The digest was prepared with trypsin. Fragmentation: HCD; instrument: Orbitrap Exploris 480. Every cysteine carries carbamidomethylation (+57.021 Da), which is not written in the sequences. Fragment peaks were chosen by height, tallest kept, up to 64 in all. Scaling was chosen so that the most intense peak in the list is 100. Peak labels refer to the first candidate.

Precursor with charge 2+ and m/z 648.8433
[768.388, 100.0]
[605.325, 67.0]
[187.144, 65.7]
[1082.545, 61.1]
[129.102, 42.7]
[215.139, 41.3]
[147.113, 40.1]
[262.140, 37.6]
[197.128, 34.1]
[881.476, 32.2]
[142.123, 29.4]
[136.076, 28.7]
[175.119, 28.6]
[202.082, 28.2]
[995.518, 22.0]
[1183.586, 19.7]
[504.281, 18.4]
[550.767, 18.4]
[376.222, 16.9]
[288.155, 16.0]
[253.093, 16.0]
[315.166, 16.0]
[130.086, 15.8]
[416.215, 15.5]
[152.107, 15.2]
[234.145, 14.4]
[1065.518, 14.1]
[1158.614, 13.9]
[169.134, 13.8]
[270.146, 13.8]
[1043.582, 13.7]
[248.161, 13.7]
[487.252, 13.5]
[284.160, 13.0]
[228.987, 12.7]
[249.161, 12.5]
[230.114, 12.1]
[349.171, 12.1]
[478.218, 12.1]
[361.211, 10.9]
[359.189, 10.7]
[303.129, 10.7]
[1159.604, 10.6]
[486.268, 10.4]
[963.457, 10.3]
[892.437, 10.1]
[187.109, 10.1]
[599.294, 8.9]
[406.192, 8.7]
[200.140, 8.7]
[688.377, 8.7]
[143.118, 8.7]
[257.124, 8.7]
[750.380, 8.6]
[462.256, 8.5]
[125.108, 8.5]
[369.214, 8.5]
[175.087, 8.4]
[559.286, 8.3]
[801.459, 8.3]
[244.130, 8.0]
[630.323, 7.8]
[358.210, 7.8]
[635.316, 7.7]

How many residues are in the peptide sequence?
11 residues long.

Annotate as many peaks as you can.
147.113 y1 +K
248.161 y2 +T
376.222 y3 +Q
504.281 y4 +Q
605.325 y5 +T
768.388 y6 +Y
881.476 y7 +L
995.518 y8 +N
1082.545 y9 +S
1183.586 y10 +T
215.139 b2 +LT
416.215 b4 +SN
129.102 y1-H2O
130.086 y1-NH3
358.210 y3-H2O
359.189 y3-NH3
486.268 y4-H2O
487.252 y4-NH3
750.380 y6-H2O
1065.518 y9-NH3
197.128 b2-H2O
284.160 b3-H2O
187.144 a2
202.082 internal-SN
230.114 internal-TQ
257.124 internal-QQ
303.129 internal-TSN
315.166 internal-SNL
136.076 immonium Y

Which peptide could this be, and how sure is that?
* LTSNLYTQQTK, high

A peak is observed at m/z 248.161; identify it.
The peak at m/z 248.161 is y2: the last 2 residues (TK), charge 1+.

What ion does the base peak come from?
The ion y6 accounts for m/z 768.388: the last 6 residues (YTQQTK), charge 1+.